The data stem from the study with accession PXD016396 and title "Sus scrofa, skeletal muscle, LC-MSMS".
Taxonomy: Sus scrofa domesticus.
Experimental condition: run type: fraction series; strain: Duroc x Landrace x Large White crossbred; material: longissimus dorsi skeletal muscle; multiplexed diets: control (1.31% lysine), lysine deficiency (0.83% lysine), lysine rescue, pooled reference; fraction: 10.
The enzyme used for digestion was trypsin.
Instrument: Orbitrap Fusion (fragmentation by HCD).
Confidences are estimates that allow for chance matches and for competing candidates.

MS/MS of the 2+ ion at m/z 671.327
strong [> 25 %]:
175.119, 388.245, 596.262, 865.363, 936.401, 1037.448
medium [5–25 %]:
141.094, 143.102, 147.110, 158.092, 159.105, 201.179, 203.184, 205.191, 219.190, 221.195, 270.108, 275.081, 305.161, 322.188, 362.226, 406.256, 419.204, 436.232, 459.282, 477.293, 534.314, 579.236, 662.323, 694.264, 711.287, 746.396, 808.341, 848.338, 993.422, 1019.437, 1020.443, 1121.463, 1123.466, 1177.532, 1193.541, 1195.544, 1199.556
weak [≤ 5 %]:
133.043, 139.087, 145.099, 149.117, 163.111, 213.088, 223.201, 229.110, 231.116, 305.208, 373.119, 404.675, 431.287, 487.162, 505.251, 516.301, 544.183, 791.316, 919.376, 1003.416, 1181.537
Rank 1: [+304.2054]-TAGPDC[+57.0215]NFR
Match confidence: almost certain
Mods: an iTRAQ 8-plex tag on the N-terminus and carbamidomethylation on C6; Formula: C49[13C]7H88N17[15N]O18S; Monoisotopic mass: 1340.6450 Da; Bond coverage: 8 of 8; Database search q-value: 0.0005; Order taken from the database: none
Ions assigned:
133.04 imm. C(cam)
158.09 y(1)-NH3
175.12 y(1)
213.09 internal-PD
270.11 internal-GPD
275.08 internal-C[+57.0215]N
305.16 y(2)-NH3
322.19 y(2)
373.12 internal-PDC[+57.0215]
404.68 y(6)++
419.20 y(3)-NH3
436.23 y(3)
477.29 b(2)
487.16 internal-PDC[+57.0215]N
534.31 b(3)
579.24 y(4)-NH3
596.26 y(4)
662.32 prec-H2O++
694.26 y(5)-NH3
711.29 y(5)
746.40 b(5)
791.32 y(6)-NH3
808.34 y(6)
848.34 y(7)-NH3
865.36 y(7)
919.38 y(8)-NH3
936.40 y(8)